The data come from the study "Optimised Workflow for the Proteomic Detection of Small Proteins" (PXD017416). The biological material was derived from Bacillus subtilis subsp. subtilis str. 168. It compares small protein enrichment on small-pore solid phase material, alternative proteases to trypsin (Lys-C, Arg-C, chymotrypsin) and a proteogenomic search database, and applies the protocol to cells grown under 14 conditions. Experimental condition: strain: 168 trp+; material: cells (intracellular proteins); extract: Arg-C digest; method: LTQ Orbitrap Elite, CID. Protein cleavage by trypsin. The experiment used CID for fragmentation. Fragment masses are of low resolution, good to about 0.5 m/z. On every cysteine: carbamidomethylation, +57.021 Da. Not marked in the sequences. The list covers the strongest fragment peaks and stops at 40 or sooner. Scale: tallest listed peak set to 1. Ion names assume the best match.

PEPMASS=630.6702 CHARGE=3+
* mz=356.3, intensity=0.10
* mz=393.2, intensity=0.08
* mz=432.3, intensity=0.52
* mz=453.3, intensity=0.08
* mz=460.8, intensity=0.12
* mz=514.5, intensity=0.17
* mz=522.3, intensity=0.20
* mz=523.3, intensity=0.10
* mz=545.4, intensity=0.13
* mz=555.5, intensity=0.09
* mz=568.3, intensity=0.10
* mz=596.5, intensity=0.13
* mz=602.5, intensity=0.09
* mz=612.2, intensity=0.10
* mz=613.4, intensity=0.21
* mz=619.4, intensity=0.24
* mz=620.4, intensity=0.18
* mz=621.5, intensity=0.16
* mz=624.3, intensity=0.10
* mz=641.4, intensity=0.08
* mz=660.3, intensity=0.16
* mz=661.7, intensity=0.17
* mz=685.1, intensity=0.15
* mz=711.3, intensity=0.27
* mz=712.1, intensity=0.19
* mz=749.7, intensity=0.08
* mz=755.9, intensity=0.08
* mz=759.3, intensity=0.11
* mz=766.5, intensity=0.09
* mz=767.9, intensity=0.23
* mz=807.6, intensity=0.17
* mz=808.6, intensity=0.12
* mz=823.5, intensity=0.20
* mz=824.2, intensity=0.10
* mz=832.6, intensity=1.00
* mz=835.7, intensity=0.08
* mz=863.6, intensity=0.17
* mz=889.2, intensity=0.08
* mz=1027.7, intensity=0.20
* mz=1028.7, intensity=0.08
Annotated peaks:
393.2	y3
522.3	y4
766.5	y6
863.6	y7
432.3	y7(2+)
711.3	y12(2+)
767.9	y13(2+)
832.6	y14(2+)
889.2	y15(2+)
356.3	b3
568.3	b5
1027.7	b9
514.5	b9(2+)
685.1	b12(2+)
749.7	b13(2+)
1028.7	b9+i
Matches:
- ILEIVDKN[+0.9840]TPMLEAFR (fairly confident, 95%)
Modified residues: deamidation on N8
Monoisotopic mass: 1888.9968 Da
Matched intensity: 52%
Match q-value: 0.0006
Measured neutral mass: 1888.989 Da